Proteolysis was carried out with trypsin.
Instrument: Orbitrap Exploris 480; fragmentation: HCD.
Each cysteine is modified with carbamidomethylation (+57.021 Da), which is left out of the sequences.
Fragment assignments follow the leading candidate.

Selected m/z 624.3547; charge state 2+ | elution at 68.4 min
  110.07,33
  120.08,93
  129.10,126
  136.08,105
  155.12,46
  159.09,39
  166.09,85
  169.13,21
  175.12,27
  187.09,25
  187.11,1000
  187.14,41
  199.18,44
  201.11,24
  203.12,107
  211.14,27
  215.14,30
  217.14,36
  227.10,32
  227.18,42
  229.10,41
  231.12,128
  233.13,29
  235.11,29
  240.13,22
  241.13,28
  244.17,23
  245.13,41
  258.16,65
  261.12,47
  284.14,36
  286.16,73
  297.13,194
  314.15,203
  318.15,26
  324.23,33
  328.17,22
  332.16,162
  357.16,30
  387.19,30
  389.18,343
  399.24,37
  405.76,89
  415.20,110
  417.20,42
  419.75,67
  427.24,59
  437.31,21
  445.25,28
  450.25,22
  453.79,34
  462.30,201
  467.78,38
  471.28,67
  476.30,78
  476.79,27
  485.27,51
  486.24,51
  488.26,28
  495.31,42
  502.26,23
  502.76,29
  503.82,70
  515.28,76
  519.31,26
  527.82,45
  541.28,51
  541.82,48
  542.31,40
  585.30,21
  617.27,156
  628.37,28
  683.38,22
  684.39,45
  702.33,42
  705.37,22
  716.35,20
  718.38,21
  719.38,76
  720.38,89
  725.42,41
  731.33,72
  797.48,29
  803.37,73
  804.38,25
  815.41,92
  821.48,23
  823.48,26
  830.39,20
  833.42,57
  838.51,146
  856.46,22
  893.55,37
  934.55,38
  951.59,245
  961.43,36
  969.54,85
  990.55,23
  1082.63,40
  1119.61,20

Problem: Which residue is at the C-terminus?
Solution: Phenylalanine (F)

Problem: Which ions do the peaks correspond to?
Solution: b8 951.59, y2 297.13, b7 838.51, imm(F) 120.08, y1 166.09, b8^2+ 476.30, b4 515.28, b7^2+ 419.75, b9^2+ 541.82, b6 725.42, b9 1082.63, b8-17^2+ 467.78, b8-17 934.55, b3 387.19, b7-17 821.48, b2-18 240.13, y9 1119.61

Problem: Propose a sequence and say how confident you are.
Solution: KEEKPLLIMF (confidence 99%)

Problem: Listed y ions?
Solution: y1, y2 and y9.

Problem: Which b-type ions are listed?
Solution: b3, b4, b6, b7, b8 and b9.

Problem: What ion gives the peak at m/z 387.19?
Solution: That peak, m/z 387.19, is b3: the first 3 residues (KEE), charge 1+.

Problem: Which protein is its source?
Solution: Protein disulfide-isomerase A5 (PDIA5, Q14554), residues 168 to 177.